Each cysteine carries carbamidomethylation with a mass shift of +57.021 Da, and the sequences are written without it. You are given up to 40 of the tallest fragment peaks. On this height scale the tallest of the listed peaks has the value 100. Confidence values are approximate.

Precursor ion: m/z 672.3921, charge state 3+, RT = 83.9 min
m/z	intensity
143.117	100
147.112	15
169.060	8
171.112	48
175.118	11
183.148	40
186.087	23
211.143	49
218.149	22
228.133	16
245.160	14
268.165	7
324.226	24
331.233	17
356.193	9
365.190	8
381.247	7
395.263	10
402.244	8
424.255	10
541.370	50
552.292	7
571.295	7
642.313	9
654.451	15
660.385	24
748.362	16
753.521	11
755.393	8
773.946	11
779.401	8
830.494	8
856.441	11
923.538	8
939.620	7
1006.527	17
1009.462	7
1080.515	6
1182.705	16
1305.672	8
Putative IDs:
1) GLGQIGGIHGDASVVLPLLAK [0.99]
Modifications: none
Chemical formula: C91H155N25O26
Bonds covered: 13 of 20
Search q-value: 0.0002
Protein's organism: Nitrospira moscoviensis
Observed mass: 2014.154 Da
Assigned peaks: {"147.112": "y1", "218.149": "y2", "331.233": "y3", "541.370": "y5", "654.451": "y6", "753.521": "y7", "939.620": "y9", "1182.705": "y12", "660.385": "y13++", "773.946": "y16++", "830.494": "y17++", "171.112": "b2", "228.133": "b3", "356.193": "b4", "143.117": "a2", "183.148": "internal LP-CO", "186.087": "internal GQ", "211.143": "internal LP", "324.226": "internal LPL", "365.190": "internal GGIH", "395.263": "internal PLLA"}

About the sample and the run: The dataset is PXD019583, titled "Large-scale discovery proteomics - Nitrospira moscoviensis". The sample originates from Nitrospira moscoviensis. Digestion was done with trypsin. Spectra from Q Exactive.